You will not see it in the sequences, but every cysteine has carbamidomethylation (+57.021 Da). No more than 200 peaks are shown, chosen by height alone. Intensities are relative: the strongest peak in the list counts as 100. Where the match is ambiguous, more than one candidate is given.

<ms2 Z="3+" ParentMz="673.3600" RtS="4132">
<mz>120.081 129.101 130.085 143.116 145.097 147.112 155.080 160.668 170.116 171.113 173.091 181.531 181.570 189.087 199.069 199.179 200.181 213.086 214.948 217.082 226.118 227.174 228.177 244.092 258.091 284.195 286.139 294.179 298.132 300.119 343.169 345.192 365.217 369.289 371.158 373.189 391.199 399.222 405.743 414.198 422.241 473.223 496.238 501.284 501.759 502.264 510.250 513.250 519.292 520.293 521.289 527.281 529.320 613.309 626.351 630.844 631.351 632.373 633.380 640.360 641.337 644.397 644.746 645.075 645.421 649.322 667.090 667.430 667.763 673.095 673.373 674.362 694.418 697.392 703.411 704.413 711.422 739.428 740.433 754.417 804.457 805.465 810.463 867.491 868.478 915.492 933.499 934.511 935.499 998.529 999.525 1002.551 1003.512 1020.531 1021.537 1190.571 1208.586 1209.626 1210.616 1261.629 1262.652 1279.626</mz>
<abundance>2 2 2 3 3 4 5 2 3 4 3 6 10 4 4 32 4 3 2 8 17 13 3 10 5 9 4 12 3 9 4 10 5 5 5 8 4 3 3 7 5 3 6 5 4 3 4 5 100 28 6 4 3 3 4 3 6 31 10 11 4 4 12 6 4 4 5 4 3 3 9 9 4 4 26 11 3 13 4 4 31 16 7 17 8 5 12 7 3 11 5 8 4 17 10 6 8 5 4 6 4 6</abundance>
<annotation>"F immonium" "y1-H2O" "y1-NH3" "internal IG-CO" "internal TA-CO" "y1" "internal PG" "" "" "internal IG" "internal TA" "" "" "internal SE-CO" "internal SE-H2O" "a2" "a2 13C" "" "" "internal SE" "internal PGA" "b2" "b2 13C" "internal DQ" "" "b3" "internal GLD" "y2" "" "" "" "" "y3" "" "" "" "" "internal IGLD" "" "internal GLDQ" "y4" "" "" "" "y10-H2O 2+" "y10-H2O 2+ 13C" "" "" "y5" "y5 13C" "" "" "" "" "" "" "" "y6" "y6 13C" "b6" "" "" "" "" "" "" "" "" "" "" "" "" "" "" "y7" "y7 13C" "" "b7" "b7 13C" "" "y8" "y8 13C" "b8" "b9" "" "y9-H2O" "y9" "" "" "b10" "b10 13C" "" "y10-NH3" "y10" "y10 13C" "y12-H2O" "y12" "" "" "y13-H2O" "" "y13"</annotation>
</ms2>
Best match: IIGLDQVAGMSETALPGAFK - 99%
PTMs: none; Chemical formula: C90H148N22O28S; Monoisotopic mass: 2017.0554 Da; Precursor error: +1.4 ppm; Explained intensity: 70%; Bond coverage: 16 of 19; From protein: Myosin-9 (MYH9, P35579); Taxon: Homo sapiens

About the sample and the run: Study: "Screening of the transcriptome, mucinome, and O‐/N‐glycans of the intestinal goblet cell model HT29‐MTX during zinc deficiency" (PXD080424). The biological source of the sample is Homo sapiens. Enzymatic digestion was performed using trypsin. Instrument = Orbitrap Eclipse; fragmentation = HCD.